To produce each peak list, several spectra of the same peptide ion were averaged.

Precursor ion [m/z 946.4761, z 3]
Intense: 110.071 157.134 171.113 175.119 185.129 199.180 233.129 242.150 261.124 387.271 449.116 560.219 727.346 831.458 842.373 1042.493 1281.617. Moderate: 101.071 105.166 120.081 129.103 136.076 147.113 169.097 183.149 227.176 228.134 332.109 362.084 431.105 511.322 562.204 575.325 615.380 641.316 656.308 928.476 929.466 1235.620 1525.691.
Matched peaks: 175.119: y1 +R, 656.308: y5, 727.346: y6 +A, 842.373: y7 +D, 1042.493: y9 +SL, 1281.617: y12 +PAA, 641.316: y12^2, 1525.691: y14 +DE, 101.071: immonium Q, 110.071: immonium H
Call: [Benzoyl]-ALLNPC[Carbamidomethyl]SLLLLDEPAASLDAHSEQR
Reliability: 90%
Lower-ranked matches: -
Mods: benzoylation on the N-terminus and carbamidomethylation on C6 | Matched intensity: 28% | Protein's organism: Escherichia coli

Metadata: The sample under study is from Escherichia coli. How were the ions fragmented? By HCD.